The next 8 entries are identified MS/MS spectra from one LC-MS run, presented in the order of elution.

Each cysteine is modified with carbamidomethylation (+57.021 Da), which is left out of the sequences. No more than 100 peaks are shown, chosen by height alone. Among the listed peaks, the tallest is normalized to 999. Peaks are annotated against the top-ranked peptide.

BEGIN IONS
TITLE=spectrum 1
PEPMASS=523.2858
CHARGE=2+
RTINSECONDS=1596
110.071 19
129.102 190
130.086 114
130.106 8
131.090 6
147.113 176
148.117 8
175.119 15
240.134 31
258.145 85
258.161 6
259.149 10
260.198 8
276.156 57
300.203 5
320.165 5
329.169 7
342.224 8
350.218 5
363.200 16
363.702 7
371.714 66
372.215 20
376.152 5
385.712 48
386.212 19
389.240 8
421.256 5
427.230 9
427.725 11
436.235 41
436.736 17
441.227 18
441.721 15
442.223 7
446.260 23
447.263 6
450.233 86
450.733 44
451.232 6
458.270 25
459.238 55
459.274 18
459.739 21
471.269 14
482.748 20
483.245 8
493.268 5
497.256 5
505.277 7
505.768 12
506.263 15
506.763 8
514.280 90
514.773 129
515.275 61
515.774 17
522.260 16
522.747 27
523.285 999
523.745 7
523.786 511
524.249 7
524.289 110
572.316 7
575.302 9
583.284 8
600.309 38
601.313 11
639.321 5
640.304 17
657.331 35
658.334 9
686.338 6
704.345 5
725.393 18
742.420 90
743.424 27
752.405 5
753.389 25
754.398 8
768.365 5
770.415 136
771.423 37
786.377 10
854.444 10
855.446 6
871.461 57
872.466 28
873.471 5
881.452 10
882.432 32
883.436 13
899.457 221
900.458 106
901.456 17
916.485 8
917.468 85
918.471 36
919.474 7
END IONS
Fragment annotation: 147.113 y1, 276.156 y2, 389.240 y3, 446.260 y4, 575.302 y5, 704.345 y6, 917.468 y8, 459.238 y8++, 342.224 b3, 471.269 b4, 600.309 b5, 657.331 b6, 329.169 b6++, 770.415 b7, 385.712 b7++, 899.457 b8, 450.233 b8++, 129.102 y1-H2O, 130.086 y1-NH3, 258.145 y2-H2O, 686.338 y6-H2O, 583.284 b5-NH3, 639.321 b6-H2O, 640.304 b6-NH3, 320.165 b6-H2O++, 752.405 b7-H2O, 753.389 b7-NH3, 881.452 b8-H2O, 882.432 b8-NH3, 441.227 b8-H2O++, 441.721 b8-NH3++, 572.316 a5, 742.420 a7, 871.461 a8, 514.280 p-H2O++, 514.773 p-NH3++, 523.285 p++, 130.106 y1-H2O isotope, 131.090 y1-NH3 isotope, 148.117 y1 isotope, 259.149 y2-H2O isotope, 386.212 b7++ isotope, 442.223 b8-NH3++ isotope, 447.263 y4 isotope, 450.733 b8++ isotope, 451.232 b8++ 2nd isotope, 459.739 y8++ isotope, 515.275 p-NH3++ isotope, 515.774 p-NH3++ 2nd isotope, 523.786 p++ isotope, 524.289 p++ 2nd isotope, 601.313 b5 isotope, 658.334 b6 isotope, 743.424 a7 isotope, 754.398 b7-NH3 isotope, 771.423 b7 isotope, 872.466 a8 isotope, 873.471 a8 2nd isotope, 883.436 b8-NH3 isotope, 900.458 b8 isotope, 901.456 b8 2nd isotope, 918.471 y8 isotope, 919.474 y8 2nd isotope
Candidate sequences: {"KGREEGLEK": 0.99}
PTMs: none
Precursor mass error: +0.6 ppm
Share of listed intensity explained: 89%

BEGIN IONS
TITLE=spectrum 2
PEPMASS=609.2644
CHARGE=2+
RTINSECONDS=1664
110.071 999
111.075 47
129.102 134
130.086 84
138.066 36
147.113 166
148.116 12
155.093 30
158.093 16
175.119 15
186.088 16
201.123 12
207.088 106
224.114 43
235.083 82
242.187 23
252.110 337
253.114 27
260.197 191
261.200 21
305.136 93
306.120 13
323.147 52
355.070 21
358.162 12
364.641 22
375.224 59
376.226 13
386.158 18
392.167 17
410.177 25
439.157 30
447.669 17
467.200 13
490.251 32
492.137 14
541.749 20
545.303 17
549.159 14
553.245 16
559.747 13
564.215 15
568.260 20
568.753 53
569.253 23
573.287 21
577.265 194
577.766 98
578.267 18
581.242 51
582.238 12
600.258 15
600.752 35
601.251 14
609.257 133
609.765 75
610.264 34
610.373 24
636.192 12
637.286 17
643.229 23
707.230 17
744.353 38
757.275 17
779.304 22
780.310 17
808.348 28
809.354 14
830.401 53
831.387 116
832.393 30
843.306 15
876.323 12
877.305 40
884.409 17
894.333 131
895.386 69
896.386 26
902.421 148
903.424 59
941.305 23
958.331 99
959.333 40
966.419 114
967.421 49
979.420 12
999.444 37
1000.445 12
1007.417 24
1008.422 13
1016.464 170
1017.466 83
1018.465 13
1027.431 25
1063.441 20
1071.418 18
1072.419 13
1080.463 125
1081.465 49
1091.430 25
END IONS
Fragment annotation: 147.113 y1, 260.197 y2, 375.224 y3, 490.251 y4, 637.286 y5, 808.348 y7, 895.386 y8, 966.419 y9, 1080.463 y10, 252.110 b2, 323.147 b3, 410.177 b4, 467.200 b5, 581.242 b6, 364.641 b7++, 843.306 b8, 958.331 b9, 1071.418 b10, 129.102 y1-H2O, 130.086 y1-NH3, 242.187 y2-H2O, 573.287 y5-CH4SO, 744.353 y7-CH4SO, 831.387 y8-CH4SO, 902.421 y9-CH4SO, 1016.464 y10-CH4SO, 1063.441 y10-NH3, 235.083 b2-NH3, 305.136 b3-H2O, 306.120 b3-NH3, 392.167 b4-H2O, 564.215 b6-NH3, 779.304 b8-CH4SO, 894.333 b9-CH4SO, 941.305 b9-NH3, 1007.417 b10-CH4SO, 224.114 a2, 553.245 a6, 577.265 p-CH4SO++, 600.258 p-H2O++, 600.752 p-NH3++, 158.093 int(NA-CO), 186.088 int(NA), 492.137 int(NM(+15.99)DD), 110.071 immonium H, 111.075 immonium H isotope, 148.116 y1 isotope, 253.114 b2 isotope, 261.200 y2 isotope, 376.226 y3 isotope, 577.766 p-CH4SO++ isotope, 578.267 p-CH4SO++ 2nd isotope, 601.251 p-NH3++ isotope, 780.310 b8-CH4SO isotope, 809.354 y7 isotope, 832.393 y8-CH4SO isotope, 896.386 y8 isotope, 903.424 y9-CH4SO isotope, 959.333 b9 isotope, 967.421 y9 isotope, 1008.422 b10-CH4SO isotope, 1017.466 y10-CH4SO isotope, 1018.465 y10-CH4SO 2nd isotope, 1072.419 b10 isotope, 1081.465 y10 isotope
Candidate sequences: {"HNASGNM(+15.99)DDLK": 0.99}
PTMs: oxidation on M7
Precursor mass error: -0.0 ppm
Share of listed intensity explained: 82%

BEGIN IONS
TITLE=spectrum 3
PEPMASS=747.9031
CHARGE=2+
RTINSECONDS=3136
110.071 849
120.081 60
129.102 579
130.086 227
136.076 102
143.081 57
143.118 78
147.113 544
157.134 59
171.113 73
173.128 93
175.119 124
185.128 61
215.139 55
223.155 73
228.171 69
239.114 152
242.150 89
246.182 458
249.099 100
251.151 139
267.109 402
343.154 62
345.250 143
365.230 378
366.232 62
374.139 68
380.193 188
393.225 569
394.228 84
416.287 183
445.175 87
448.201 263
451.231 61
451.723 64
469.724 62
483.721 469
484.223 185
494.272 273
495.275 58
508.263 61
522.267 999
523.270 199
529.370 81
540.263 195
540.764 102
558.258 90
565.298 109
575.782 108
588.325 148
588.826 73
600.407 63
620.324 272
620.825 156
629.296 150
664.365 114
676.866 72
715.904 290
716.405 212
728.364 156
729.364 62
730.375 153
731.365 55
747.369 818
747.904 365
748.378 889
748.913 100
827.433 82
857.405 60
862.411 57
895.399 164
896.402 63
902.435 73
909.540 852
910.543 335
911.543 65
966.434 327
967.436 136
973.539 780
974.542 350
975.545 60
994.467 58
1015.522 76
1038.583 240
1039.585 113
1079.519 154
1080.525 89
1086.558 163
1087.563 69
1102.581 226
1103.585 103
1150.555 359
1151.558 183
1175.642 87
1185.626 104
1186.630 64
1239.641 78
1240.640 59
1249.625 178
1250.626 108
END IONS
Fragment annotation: 147.113 y1, 246.182 y2, 345.250 y3, 416.287 y4, 529.370 y5, 600.407 y6, 365.230 y7++, 973.539 y9, 1102.581 y10, 1239.641 y11, 620.324 y11++, 676.866 y12++, 143.081 b2, 393.225 b4, 522.267 b5, 895.399 b8, 448.201 b8++, 966.434 b9, 483.721 b9++, 1079.519 b10, 540.263 b10++, 1150.555 b11, 575.782 b11++, 1249.625 b12, 129.102 y1-H2O, 130.086 y1-NH3, 909.540 y9-CH4SO, 1038.583 y10-CH4SO, 1175.642 y11-CH4SO, 588.325 y11-CH4SO++, 902.435 b9-CH4SO, 1015.522 b10-CH4SO, 1086.558 b11-CH4SO, 1185.626 b12-CH4SO, 228.171 a3, 494.272 a5, 715.904 p-CH4SO++, 747.904 p++, 143.118 int(AV-CO), 157.134 int(AL-CO), 171.113 int(AV), 185.128 int(AL), 223.155 int(LH-CO), 239.114 int(HE-CO), 249.099 int(HE-H2O), 251.151 int(LH), 267.109 int(HE), 374.139 int(EPM(+15.99)), 380.193 int(LHE), 445.175 int(PM(+15.99)EA), 451.231 int(ALHE), 558.258 int(PM(+15.99)EAL), 629.296 int(PM(+15.99)EALA), 110.071 immonium H, 394.228 b4 isotope, 484.223 b9++ isotope, 495.275 a5 isotope, 523.270 b5 isotope, 540.764 b10++ isotope, 588.826 y11-CH4SO++ isotope, 620.825 y11++ isotope, 716.405 p-CH4SO++ isotope, 896.402 b8 isotope, 910.543 y9-CH4SO isotope, 911.543 y9-CH4SO 2nd isotope, 967.436 b9 isotope, 974.542 y9 isotope, 975.545 y9 2nd isotope, 1039.585 y10-CH4SO isotope, 1080.525 b10 isotope, 1087.563 b11-CH4SO isotope, 1103.585 y10 isotope, 1151.558 b11 isotope, 1186.630 b12-CH4SO isotope, 1240.640 y11 isotope, 1250.626 b12 isotope
Candidate sequences: {"AALHEPM(+15.99)EALAVVK": 0.99}
PTMs: oxidation on M7
Precursor mass error: +0.3 ppm
Share of listed intensity explained: 82%

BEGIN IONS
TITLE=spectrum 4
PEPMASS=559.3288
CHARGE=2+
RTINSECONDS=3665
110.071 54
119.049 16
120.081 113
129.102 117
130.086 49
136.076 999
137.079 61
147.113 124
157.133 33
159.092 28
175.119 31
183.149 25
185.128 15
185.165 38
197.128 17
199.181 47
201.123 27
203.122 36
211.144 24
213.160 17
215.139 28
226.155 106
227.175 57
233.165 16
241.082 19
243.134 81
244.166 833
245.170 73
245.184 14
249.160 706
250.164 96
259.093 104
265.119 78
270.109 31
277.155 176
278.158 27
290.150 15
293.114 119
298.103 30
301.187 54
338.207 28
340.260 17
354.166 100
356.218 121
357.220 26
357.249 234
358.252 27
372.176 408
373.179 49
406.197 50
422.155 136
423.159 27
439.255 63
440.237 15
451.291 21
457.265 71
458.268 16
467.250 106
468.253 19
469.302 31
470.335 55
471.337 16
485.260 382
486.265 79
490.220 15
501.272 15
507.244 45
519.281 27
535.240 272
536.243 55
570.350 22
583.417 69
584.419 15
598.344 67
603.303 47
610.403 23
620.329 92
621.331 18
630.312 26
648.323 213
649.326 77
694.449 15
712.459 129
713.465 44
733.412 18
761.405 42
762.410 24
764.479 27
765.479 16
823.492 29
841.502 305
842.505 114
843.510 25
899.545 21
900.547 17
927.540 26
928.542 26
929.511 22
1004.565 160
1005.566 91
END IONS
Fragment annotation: 147.113 y1, 244.166 y2, 357.249 y3, 470.335 y4, 583.417 y5, 712.459 y6, 841.502 y7, 1004.565 y8, 277.155 b2, 406.197 b3, 535.240 b4, 648.323 b5, 761.405 b6, 129.102 y1-H2O, 130.086 y1-NH3, 226.155 y2-H2O, 694.449 y6-H2O, 823.492 y7-H2O, 630.312 b5-H2O, 249.160 a2, 507.244 a4, 620.329 a5, 733.412 a6, 183.149 int(IP-CO), 199.181 int(LI-CO), 211.144 int(IP), 215.139 int(EL-CO), 227.175 int(LI), 241.082 int(EE-H2O), 243.134 int(EL), 259.093 int(EE), 265.119 int(YE-CO), 293.114 int(YE), 338.207 int(ELI-H2O), 340.260 int(LII), 354.166 int(EEL-H2O), 356.218 int(ELI), 372.176 int(EEL), 422.155 int(YEE), 469.302 int(ELII), 485.260 int(EELI), 136.076 immonium Y, 137.079 immonium Y isotope, 245.170 y2 isotope, 250.164 a2 isotope, 278.158 b2 isotope, 357.220 int(ELI) isotope, 358.252 y3 isotope, 373.179 int(EEL) isotope, 423.159 int(YEE) isotope, 471.337 y4 isotope, 486.265 int(EELI) isotope, 536.243 b4 isotope, 584.419 y5 isotope, 621.331 a5 isotope, 649.326 b5 isotope, 713.465 y6 isotope, 762.410 b6 isotope, 842.505 y7 isotope, 843.510 y7 2nd isotope, 1005.566 y8 isotope
Candidate sequences: {"IYEELIIPK": 0.99}
PTMs: none
Precursor mass error: -0.0 ppm
Share of listed intensity explained: 86%

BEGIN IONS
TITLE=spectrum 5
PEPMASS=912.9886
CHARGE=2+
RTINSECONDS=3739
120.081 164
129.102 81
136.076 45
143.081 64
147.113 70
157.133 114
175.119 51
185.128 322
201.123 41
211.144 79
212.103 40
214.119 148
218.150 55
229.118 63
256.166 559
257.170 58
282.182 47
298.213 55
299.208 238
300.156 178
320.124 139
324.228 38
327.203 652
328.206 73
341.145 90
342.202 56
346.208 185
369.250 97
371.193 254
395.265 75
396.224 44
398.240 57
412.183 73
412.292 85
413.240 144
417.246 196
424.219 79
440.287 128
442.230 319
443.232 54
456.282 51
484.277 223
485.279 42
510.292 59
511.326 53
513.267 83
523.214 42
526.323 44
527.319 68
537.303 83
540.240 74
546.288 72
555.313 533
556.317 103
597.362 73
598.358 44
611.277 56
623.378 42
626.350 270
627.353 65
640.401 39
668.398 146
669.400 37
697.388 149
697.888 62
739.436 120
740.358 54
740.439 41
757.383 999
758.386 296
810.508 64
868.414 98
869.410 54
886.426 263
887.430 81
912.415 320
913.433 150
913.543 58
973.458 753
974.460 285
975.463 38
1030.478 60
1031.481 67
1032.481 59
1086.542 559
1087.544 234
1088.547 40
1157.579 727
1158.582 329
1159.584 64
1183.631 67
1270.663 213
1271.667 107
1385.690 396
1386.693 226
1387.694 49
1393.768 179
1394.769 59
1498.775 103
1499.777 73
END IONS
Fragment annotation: 147.113 y1, 218.150 y2, 346.208 y4, 417.246 y5, 546.288 y6, 757.383 y8, 886.426 y9, 973.458 y10, 1086.542 y11, 1157.579 y12, 1270.663 y13, 1385.690 y14, 1498.775 y15, 185.128 b2, 256.166 b3, 327.203 b4, 440.287 b5, 555.313 b6, 668.398 b7, 739.436 b8, 129.102 y1-H2O, 201.123 y2-NH3, 740.358 y8-NH3, 868.414 y9-H2O, 537.303 b6-H2O, 157.133 a2, 299.208 a4, 412.292 a5, 527.319 a6, 640.401 a7, 143.081 int(AA), 212.103 int(PN), 214.119 int(AAA), 229.118 int(ID), 298.213 int(IAL), 300.156 int(AID), 341.145 int(EPN), 342.202 int(IDI), 371.193 int(AAID), 412.183 int(PNEA), 413.240 int(AIDI), 540.240 int(PNEAGA), 257.170 b3 isotope, 328.206 b4 isotope, 556.317 b6 isotope, 669.400 b7 isotope, 740.439 b8 isotope, 758.386 y8 isotope, 869.410 y9-H2O isotope, 887.430 y9 isotope, 974.460 y10 isotope, 975.463 y10 2nd isotope, 1087.544 y11 isotope, 1088.547 y11 2nd isotope, 1158.582 y12 isotope, 1159.584 y12 2nd isotope, 1271.667 y13 isotope, 1386.693 y14 isotope, 1387.694 y14 2nd isotope, 1499.777 y15 isotope
Candidate sequences: {"IAAAIDIALSEPNEAGAAK": 0.99}
PTMs: none
Precursor mass error: -0.1 ppm
Share of listed intensity explained: 75%

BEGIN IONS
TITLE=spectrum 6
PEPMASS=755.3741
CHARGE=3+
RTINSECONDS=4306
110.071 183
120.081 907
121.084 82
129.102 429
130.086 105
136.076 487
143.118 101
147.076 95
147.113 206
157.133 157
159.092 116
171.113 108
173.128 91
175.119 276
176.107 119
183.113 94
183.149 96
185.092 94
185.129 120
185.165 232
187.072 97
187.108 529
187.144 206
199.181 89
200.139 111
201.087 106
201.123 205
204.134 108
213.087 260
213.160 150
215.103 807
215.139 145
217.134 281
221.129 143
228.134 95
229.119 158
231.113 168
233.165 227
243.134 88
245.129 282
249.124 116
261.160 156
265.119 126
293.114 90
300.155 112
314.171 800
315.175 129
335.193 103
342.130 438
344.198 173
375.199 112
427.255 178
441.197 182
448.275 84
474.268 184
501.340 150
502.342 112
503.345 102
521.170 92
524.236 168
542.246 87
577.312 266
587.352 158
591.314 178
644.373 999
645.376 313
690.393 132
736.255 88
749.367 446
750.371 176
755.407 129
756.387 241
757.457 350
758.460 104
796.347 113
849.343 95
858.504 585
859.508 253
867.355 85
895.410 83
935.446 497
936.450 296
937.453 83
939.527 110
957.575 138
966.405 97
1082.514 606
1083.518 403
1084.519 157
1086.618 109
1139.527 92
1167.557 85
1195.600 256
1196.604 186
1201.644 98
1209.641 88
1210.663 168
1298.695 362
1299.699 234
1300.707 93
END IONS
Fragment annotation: 175.119 y1, 375.199 y3, 474.268 y4, 587.352 y5, 644.373 y6, 757.457 y7, 858.504 y8, 957.575 y9, 1086.618 y10, 1201.644 y11, 1298.695 y12, 293.114 b2, 867.355 b8, 521.170 b4-H2O, 736.255 b7-H2O, 849.343 b8-H2O, 265.119 a2, 749.367 p-H2O+++, 300.155 int(VAE), 342.130 int(PDE), 441.197 int(VPDE), 542.246 int(PDEVT), 136.076 immonium Y, 645.376 y6 isotope, 758.460 y7 isotope, 859.508 y8 isotope, 1299.699 y12 isotope, 1300.707 y12 2nd isotope
Candidate sequences: {"EYMDAGSLVPDEVTIGIVAER": 0.99}
PTMs: none
Precursor mass error: -1.7 ppm
Share of listed intensity explained: 32%
Another precursor seems to contribute: DVVIFWGDELTSK, 2+, precursor 754.89. Ions: 147.113 y1, 215.103 b2, 314.171 b3, 335.193 y3, 427.255 b4, 448.275 y4, 935.446 y8, 1082.514 y9, 1195.600 y10

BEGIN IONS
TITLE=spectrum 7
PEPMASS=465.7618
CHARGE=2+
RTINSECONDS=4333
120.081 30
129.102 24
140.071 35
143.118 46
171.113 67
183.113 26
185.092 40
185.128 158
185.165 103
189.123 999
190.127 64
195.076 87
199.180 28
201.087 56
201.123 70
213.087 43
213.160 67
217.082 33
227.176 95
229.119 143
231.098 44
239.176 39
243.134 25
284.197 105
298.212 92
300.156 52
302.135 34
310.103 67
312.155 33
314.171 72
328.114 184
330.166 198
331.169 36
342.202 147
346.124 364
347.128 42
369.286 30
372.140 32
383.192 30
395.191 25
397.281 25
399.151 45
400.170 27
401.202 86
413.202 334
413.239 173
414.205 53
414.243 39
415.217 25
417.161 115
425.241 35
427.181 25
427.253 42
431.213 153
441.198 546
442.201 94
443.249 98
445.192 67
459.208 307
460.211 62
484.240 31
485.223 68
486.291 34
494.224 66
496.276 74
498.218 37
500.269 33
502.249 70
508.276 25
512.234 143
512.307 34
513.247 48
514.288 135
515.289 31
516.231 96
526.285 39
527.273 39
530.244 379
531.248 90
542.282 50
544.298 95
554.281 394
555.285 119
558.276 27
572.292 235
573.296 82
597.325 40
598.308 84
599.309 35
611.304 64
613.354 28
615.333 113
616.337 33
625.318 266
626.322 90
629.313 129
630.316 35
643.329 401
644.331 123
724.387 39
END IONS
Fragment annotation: 189.123 y2, 231.098 b2, 346.124 b3, 459.208 b4, 572.292 b5, 643.329 b6, 171.113 y2-H2O, 213.087 b2-H2O, 328.114 b3-H2O, 441.198 b4-H2O, 554.281 b5-H2O, 625.318 b6-H2O, 724.387 b7-H2O, 431.213 a4, 544.298 a5, 615.333 a6, 185.128 int(LA), 185.165 int(VI-CO), 199.180 int(IL-CO), 201.123 int(DI-CO), 213.160 int(VI), 217.082 int(TD), 227.176 int(IL), 229.119 int(DI), 284.197 int(LAV), 298.212 int(ILA), 312.155 int(TDI-H2O), 330.166 int(TDI), 342.202 int(DIL), 397.281 int(ILAV), 413.239 int(DILA), 443.249 int(TDIL), 190.127 y2 isotope, 331.169 int(TDI) isotope, 347.128 b3 isotope, 414.243 int(DILA) isotope, 442.201 b4-H2O isotope, 460.211 b4 isotope, 555.285 b5-H2O isotope, 573.296 b5 isotope, 616.337 a6 isotope, 626.322 b6-H2O isotope, 644.331 b6 isotope
Candidate sequences: {"ETDILAVIG": 0.99}
PTMs: none
Precursor mass error: +2.2 ppm
Share of listed intensity explained: 65%

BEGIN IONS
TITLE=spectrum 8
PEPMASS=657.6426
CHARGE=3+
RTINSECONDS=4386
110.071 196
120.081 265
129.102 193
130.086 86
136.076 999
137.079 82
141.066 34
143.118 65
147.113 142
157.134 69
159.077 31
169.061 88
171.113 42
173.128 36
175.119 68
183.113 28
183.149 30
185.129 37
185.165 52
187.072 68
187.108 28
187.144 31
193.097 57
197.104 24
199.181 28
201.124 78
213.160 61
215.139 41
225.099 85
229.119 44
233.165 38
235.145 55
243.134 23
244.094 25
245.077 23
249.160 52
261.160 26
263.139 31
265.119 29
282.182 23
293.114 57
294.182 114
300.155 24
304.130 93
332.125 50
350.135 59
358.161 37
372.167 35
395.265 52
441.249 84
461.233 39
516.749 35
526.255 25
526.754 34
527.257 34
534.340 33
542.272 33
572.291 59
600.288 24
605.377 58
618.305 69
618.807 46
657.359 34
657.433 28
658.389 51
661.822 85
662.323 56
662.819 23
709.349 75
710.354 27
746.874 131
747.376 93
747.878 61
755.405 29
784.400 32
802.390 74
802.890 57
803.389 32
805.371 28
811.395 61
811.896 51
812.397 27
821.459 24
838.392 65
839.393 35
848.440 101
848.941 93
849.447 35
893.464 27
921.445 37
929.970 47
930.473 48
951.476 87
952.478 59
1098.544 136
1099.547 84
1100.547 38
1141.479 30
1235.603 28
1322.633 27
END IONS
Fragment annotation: 147.113 y1, 294.182 y2, 441.249 y3, 572.291 y4, 709.349 y5, 838.392 y6, 951.476 y7, 1098.544 y8, 1235.603 y9, 618.305 y9++, 1322.633 y10, 661.822 y10++, 746.874 y12++, 811.395 y13++, 921.445 y15++, 187.072 b2, 350.135 b3, 129.102 y1-H2O, 130.086 y1-NH3, 802.390 y13-H2O++, 169.061 b2-H2O, 332.125 b3-H2O, 159.077 a2, 143.118 int(GI-CO), 171.113 int(GI), 173.128 int(IS-CO), 183.113 int(IS-H2O), 197.104 int(SH-CO), 201.124 int(IS), 215.139 int(IE-CO), 225.099 int(SH), 233.165 int(FI-CO), 243.134 int(IE), 261.160 int(FI), 265.119 int(YE-CO), 293.114 int(YE), 300.155 int(EGI), 372.167 int(SHF), 110.071 immonium H, 120.081 immonium F, 136.076 immonium Y, 137.079 immonium Y isotope, 618.807 y9++ isotope, 662.323 y10++ isotope, 662.819 y10++ 2nd isotope, 710.354 y5 isotope, 747.376 y12++ isotope, 747.878 y12++ 2nd isotope, 802.890 y13-H2O++ isotope, 803.389 y13-H2O++ 2nd isotope, 811.896 y13++ isotope, 812.397 y13++ 2nd isotope, 839.393 y6 isotope, 952.478 y7 isotope, 1099.547 y8 isotope, 1100.547 y8 2nd isotope
Candidate sequences: {"EGYEGISHFIEHMFFK": 0.99}
PTMs: none
Precursor mass error: +1.4 ppm
Share of listed intensity explained: 72%

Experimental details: Proteolysis was carried out with trypsin. Data were collected with HCD fragmentation on Orbitrap Exploris 480.